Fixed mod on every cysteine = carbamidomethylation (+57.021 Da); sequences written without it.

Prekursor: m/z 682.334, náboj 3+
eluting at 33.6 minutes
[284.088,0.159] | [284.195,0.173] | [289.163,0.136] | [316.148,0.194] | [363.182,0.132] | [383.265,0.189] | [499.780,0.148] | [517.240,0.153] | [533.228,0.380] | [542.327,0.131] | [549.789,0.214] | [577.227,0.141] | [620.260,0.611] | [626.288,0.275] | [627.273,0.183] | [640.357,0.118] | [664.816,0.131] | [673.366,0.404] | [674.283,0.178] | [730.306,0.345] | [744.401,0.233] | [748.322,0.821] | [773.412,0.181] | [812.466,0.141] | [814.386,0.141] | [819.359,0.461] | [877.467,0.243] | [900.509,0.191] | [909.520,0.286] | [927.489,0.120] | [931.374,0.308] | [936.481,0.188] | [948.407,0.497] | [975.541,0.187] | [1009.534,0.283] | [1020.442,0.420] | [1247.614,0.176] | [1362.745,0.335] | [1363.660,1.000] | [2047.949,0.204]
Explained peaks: 533.23 is y5, 620.26 is y6, 748.32 is y7, 819.36 is y8, 948.41 is y9, 284.20 is b3, 383.27 is b4, 640.36 is b7, 730.31 is y7-H2O, 931.37 is y9-NH3
Proposed peptide: VALVAADGESLAEAQSDADGR
Conf.: 0.90
Modified residues: none
Formula: C83H137N25O35
Calculated mass: 2043.9709 Da
Bond coverage: 8 of 20
Taxon: Caulobacter vibrioides
Observed mass: 2043.980 Da
Looks chimeric with: LSDM(ox)GVAMGLQPK, charge 2, m/z 681.84; its peaks: 316.15 is b3, 542.33 is y5, 673.37 is y6, 744.40 is y7

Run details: Sampled organism(s): Caulobacter vibrioides NA1000. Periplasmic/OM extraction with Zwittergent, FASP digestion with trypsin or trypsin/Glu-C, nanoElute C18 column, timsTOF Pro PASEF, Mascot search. Protease used: trypsin. MS used: timsTOF Pro.